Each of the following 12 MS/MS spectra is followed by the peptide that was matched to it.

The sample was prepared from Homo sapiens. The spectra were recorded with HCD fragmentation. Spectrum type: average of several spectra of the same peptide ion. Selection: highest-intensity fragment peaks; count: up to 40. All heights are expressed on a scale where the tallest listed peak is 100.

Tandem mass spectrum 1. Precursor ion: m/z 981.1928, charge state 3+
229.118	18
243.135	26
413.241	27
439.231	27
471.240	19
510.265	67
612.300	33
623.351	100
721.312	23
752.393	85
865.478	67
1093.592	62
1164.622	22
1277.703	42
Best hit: RMLREYQELMSVKLALDIEIATYR
Assignment confidence: high, 90%
Peak annotations:
229.12	LD internal
243.14	EL internal
413.24	LALD internal
439.23	y3
471.24	LDIE internal
510.27	y4
623.35	y5
752.39	y6
865.48	y7
1093.59	y9
1164.62	y10
1277.70	y11

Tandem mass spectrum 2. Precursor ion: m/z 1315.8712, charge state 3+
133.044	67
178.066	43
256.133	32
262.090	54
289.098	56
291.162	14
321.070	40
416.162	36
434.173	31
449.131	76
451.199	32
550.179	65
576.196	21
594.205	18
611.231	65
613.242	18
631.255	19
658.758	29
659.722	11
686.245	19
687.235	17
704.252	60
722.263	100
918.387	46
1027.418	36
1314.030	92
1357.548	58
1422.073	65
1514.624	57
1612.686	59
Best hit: ATTC[Carbamidomethyl]C[Carbamidomethyl]QPVSVQSPC[Carbamidomethyl]C[Carbamidomethyl]RPPC[Carbamidomethyl]GQPTPC[Carbamidomethyl]STTC[Carbamidomethyl]RTSSC[Carbamidomethyl]
Assignment confidence: high, 90%
Peak annotations:
133.04	C(cam) immonium
256.13	b3-H2O
262.09	TC[Carbamidomethyl] internal
289.10	C[Carbamidomethyl]Q internal
321.07	C[Carbamidomethyl]C[Carbamidomethyl] internal
416.16	b4-H2O
434.17	b4
449.13	C[Carbamidomethyl]C[Carbamidomethyl]Q internal
550.18	TC[Carbamidomethyl]C[Carbamidomethyl]Q internal
576.20	b5-H2O
594.21	b5
658.76	y11²⁺
704.25	b6-H2O
722.26	b6
918.39	b8
1027.42	y18²⁺
1314.03	y22²⁺
1357.55	y23²⁺
1514.62	y13
1612.69	y28²⁺

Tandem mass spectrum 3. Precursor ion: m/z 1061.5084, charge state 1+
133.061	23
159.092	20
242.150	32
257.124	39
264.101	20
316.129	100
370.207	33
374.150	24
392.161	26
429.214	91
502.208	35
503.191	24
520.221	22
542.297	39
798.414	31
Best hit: WELLQQMN
Assignment confidence: very high, 99%
Peak annotations:
133.06	y1
159.09	W immonium
242.15	LQ internal
257.12	QQ internal
264.10	y2
316.13	b2
370.21	LQQ internal
374.15	y3-H2O
392.16	y3
429.21	b3
502.21	y4-H2O
503.19	y4-NH3
520.22	y4
542.30	b4
798.41	b6

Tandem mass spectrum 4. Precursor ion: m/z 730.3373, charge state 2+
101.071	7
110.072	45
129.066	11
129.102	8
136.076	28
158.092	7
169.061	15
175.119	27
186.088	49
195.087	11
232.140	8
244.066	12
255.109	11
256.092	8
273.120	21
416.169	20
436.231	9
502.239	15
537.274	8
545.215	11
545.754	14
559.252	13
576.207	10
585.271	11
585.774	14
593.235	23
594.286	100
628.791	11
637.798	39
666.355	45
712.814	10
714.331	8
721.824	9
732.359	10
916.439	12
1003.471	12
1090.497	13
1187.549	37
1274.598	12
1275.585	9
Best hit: GQSPSSGQHGTGFGR
Assignment confidence: very high, 99%
Peak annotations:
101.07	Q immonium
110.07	H immonium
158.09	a2
169.06	b2-NH3
175.12	y1
186.09	b2
195.09	HG internal
232.14	y2
255.11	b3-H2O
256.09	b3-NH3
273.12	b3
436.23	y4
502.24	y10²⁺
537.27	y5
545.75	y11²⁺
585.27	y12-H2O²⁺
585.77	y12-NH3²⁺
628.79	y13-H2O²⁺
637.80	y13²⁺
714.33	y7-NH3
721.82	prec-NH3²⁺
916.44	y9
1003.47	y10
1090.50	y11
1187.55	y12
1274.60	y13
1275.59	y13 M+1

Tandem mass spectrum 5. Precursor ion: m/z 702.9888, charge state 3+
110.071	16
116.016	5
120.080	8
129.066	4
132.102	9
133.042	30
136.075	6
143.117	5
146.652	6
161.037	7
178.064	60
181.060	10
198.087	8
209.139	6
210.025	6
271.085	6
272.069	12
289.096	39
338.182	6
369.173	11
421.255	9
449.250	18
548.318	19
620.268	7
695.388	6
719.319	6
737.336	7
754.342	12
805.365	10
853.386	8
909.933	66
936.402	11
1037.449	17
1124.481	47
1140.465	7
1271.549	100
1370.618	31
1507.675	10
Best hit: C[Carbamidomethyl]QPLTHVFSTC[Carbamidomethyl]RPSC[Carbamidomethyl]SGL
Assignment confidence: very high, 99%
Peak annotations:
110.07	H immonium
120.08	F immonium
132.10	y1
133.04	a1
271.09	b2-H2O
272.07	b2-NH3
289.10	b2
338.18	THV internal
369.17	b6²⁺
449.25	PLTH internal
548.32	PLTHV internal
620.27	y6
695.39	PLTHVF internal
737.34	b6
754.34	y13²⁺
909.93	y16²⁺
936.40	y8
1037.45	y9
1124.48	y10
1271.55	y11
1370.62	y12
1507.68	y13

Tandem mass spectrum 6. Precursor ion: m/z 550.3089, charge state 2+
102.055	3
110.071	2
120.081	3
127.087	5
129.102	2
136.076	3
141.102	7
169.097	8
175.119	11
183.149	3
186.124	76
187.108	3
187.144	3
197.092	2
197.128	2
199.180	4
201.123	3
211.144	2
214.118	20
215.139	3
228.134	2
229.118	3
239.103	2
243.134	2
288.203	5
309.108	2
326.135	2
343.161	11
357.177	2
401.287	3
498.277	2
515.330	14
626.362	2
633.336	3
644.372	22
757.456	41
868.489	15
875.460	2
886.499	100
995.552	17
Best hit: NVELENLIR
Assignment confidence: very high, 99%
Peak annotations:
102.06	E immonium
175.12	y1
186.12	a2
197.09	b2-NH3
201.12	VE-CO internal
214.12	b2
215.14	EL-CO internal
228.13	NL internal
229.12	VE internal
243.13	EL internal
288.20	y2
326.14	b3-NH3
343.16	b3
357.18	LEN internal
401.29	y3
515.33	y4
626.36	y5-H2O
644.37	y5
757.46	y6
868.49	y7-H2O
886.50	y7

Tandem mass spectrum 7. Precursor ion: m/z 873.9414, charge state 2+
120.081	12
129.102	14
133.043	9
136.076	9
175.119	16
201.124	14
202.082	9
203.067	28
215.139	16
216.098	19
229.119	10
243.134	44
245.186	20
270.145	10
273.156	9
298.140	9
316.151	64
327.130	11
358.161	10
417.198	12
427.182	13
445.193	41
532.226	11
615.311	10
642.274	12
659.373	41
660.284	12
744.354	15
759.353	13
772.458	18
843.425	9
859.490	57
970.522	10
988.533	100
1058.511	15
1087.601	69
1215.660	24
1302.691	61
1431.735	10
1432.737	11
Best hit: SDLESQVESLREELI
Assignment confidence: very high, 99%
Peak annotations:
201.12	SL internal
203.07	b2
215.14	LE-CO internal
216.10	SQ internal
229.12	DL internal
243.13	LE internal
245.19	y2
298.14	b3-H2O
316.15	b3
358.16	DLE internal
417.20	a4
427.18	b4-H2O
445.19	b4
532.23	b5
642.27	b6-H2O
659.37	y5
660.28	b6
759.35	b7
772.46	y6
859.49	y7
970.52	y8-H2O
988.53	y8
1087.60	y9
1215.66	y10
1302.69	y11
1431.74	y12
1432.74	y12 M+1

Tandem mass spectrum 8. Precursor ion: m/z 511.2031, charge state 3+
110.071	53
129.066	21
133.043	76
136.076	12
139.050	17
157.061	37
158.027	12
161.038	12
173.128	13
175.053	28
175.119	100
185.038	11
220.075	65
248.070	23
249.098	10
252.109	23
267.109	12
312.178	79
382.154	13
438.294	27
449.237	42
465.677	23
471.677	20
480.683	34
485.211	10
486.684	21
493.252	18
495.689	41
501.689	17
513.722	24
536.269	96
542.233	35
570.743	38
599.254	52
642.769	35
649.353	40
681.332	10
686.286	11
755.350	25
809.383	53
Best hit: C[Carbamidomethyl]SSGGGGC[Carbamidomethyl]C[Carbamidomethyl]LSHHR
Assignment confidence: very high, 99%
Peak annotations:
110.07	H immonium
133.04	a1
175.12	y1
220.08	a2
248.07	b2
312.18	y2
449.24	y3
485.21	y7²⁺
513.72	y8²⁺
536.27	y4
542.23	y9²⁺
570.74	y10²⁺
599.25	y11²⁺
642.77	y12²⁺
649.35	y5
686.29	y13²⁺
809.38	y6

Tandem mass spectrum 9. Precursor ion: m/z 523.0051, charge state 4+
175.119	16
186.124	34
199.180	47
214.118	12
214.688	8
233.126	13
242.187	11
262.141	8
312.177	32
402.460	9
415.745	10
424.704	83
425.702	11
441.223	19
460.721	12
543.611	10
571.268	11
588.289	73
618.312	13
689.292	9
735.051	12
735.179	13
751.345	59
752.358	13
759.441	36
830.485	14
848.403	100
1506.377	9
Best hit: IIKIEDDNDNAPYFEHR
Assignment confidence: high, 90%
Peak annotations:
175.12	y1
199.18	a2
242.19	IK internal
312.18	y2
424.70	y6²⁺
441.22	y3
571.27	y4-NH3
588.29	y4
689.29	y11²⁺
751.35	y5
752.36	y5 M+1
848.40	y6

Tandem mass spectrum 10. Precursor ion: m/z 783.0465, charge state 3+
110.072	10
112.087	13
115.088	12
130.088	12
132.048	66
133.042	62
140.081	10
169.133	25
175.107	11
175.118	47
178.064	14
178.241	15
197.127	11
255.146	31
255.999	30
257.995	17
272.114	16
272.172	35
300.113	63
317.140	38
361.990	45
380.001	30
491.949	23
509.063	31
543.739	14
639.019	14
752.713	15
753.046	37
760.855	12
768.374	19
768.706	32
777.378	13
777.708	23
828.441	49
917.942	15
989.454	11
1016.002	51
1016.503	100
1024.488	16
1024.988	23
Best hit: C[Carbamidomethyl]RPVTC[Carbamidomethyl]QTTVC[Carbamidomethyl]RPVTC[Carbamidomethyl]VPR
Assignment confidence: high, 90%
Peak annotations:
112.09	R-NH3 immonium
133.04	a1
175.12	y1
255.15	y2-NH3
272.17	y2
300.11	b2-NH3
317.14	b2
777.38	prec-NH3³⁺
777.71	prec-NH3³⁺ M+1
828.44	y7
917.94	y15²⁺
1016.00	y17²⁺
1016.50	y17²⁺ M+1

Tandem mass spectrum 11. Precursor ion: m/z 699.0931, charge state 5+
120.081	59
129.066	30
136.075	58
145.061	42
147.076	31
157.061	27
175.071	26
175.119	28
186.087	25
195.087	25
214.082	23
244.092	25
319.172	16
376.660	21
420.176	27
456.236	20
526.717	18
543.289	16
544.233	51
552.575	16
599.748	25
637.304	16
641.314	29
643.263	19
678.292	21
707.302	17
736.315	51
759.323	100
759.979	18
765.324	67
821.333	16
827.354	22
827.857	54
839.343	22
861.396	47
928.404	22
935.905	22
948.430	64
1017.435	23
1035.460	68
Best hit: SGFGHHESSSGQSSSYSQHGSGSGHSSGYGQHGSR
Assignment confidence: high, 90%
Peak annotations:
120.08	F immonium
136.08	Y immonium
145.06	b2
147.08	SS-CO internal
157.06	SS-H2O internal
175.07	SS internal
175.12	y1
186.09	GQ internal
195.09	GH internal
319.17	y3
376.66	b7²⁺
420.18	b8²⁺
456.24	y4
526.72	b11-H2O²⁺
599.75	b12²⁺
641.31	y6
643.26	b13²⁺
678.29	y20³⁺
707.30	y21³⁺
736.32	y22³⁺
759.32	y16²⁺
765.32	y23³⁺
821.33	b8-H2O
827.86	y17²⁺
839.34	b8
861.40	y8
948.43	y9
1035.46	y10

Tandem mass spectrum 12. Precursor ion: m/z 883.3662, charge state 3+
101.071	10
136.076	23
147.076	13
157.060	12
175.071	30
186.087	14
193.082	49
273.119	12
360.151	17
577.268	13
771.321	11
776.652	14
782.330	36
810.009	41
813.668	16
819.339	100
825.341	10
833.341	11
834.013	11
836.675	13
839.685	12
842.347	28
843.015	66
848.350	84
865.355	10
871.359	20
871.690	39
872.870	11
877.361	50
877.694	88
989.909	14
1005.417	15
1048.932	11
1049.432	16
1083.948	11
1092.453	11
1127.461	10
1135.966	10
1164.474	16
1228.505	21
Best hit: SSSSGQHGSGLGESSGFGHHESSSGQSS
Assignment confidence: high, 90%
Peak annotations:
101.07	Q immonium
147.08	a2
157.06	b2-H2O
175.07	b2
193.08	y2
273.12	SGQ internal
360.15	y4-H2O
825.34	y26³⁺
877.36	prec-H2O³⁺
877.69	prec-NH3³⁺
1005.42	b21²⁺
1048.93	b22²⁺
1049.43	y22-NH3²⁺
1092.45	b23²⁺
1127.46	b24-NH3²⁺
1135.97	b24²⁺
1164.47	b25²⁺
1228.51	b26²⁺